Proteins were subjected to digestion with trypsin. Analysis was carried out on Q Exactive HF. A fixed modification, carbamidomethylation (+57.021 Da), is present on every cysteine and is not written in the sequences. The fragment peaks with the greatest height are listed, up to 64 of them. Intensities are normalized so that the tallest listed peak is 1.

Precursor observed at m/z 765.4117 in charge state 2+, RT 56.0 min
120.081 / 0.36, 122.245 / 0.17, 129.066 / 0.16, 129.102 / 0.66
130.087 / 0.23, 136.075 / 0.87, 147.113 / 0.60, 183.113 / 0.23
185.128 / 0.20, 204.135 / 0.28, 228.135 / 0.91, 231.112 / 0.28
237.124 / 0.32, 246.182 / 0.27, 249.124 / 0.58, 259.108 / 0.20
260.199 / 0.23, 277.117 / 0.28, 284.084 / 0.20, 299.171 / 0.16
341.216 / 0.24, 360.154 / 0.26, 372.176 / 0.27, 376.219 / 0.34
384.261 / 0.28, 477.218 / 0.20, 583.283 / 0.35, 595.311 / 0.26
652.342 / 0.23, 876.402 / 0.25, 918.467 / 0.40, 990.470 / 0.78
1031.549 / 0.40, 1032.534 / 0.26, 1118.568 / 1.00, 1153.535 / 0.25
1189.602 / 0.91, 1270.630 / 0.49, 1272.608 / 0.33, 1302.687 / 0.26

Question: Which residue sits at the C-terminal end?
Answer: That is lysine (K).

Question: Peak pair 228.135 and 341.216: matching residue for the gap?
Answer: The separation is 113.081, consistent with leucine or isoleucine (L/I) at residue mass 113.084.

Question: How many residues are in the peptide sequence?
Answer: Its length is 14 residues.

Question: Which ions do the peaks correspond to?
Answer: 129.066 [b2], 129.102 [y1-H2O], 130.087 [y1-NH3], 147.113 [y1], 185.128 [internal LA], 228.135 [b3], 260.199 [y2], 341.216 [b4], 372.176 [internal LEE], 595.311 [y10++], 918.467 [y7], 1031.549 [y8], 1118.568 [y9], 1189.602 [y10], 1270.630 [b12], 1302.687 [y11]

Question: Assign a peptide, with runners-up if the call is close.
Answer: AGVLASLEEERDIK
Confidence: firm, 99%
Not ruled out: none found

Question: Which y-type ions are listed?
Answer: y1, y2, y7, y8, y9, y10 and y11.

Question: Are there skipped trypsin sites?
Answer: Missed after R11; count 1.

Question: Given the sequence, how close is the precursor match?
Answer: That is an error of -0.5 ppm, since the calculated m/z is 765.4121.

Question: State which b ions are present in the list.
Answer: b2, b3, b4 and b12.